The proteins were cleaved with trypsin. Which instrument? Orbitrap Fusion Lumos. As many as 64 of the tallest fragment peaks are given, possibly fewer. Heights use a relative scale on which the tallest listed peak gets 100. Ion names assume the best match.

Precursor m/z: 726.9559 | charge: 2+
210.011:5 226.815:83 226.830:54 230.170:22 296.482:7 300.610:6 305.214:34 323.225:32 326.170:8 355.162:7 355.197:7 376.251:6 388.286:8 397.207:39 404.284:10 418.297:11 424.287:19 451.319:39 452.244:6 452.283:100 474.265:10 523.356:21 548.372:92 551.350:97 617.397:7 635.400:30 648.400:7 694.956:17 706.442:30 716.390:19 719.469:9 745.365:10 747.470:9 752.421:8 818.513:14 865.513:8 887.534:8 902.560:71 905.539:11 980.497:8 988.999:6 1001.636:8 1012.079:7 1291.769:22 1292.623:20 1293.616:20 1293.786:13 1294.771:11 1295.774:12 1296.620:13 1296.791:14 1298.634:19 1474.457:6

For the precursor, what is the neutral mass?
M = (m/z − 1.00728) × 2 = 1451.897 Da.

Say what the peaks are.
mz,ion
451.319,y_1 +K[TMTpro]
548.372,y_2 +P
635.400,y_3 +S
706.442,y_4 +A
902.560,y_6 +PV
1001.636,y_7 +V
452.283,b_1 +[TMTpro]-F
551.350,b_2 +V
648.400,b_3 +P
747.470,b_4 +V
818.513,b_5 +A
905.539,b_6 +S
617.397,y_3-H2O
887.534,b_6-H2O
424.287,a_1
523.356,a_2
355.197,int. PVAS
305.214,tag ion

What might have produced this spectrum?
[TMTpro]-FVPVASPK[TMTpro]
Conf.: 0.99
Alternatives: -

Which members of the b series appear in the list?
b1, b2, b3, b4, b5 and b6.

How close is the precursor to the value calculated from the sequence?
Compared with the calculated m/z (726.9571), the error amounts to -1.7 ppm.